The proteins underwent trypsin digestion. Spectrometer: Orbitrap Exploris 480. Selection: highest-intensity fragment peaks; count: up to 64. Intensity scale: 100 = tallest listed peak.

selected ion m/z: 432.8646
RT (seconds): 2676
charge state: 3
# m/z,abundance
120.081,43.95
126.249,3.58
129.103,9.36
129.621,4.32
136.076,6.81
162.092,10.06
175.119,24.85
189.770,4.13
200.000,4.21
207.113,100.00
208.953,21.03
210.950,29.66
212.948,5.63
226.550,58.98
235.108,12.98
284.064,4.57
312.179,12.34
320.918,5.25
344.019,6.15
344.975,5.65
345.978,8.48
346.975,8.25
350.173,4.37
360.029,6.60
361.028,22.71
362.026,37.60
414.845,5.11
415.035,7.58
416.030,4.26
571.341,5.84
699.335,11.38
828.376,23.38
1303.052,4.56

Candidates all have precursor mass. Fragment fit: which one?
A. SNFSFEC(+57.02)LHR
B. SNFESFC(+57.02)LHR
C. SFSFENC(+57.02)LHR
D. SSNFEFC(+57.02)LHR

The answer is C, SFSFENC(+57.02)LHR.

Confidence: 99%
Fragment ions:
- F immonium, 120.08
- y1, 175.12
- a2, 207.11
- b2, 235.11
- y2, 312.18
- y5++, 350.17
- y5, 699.34
- y6, 828.38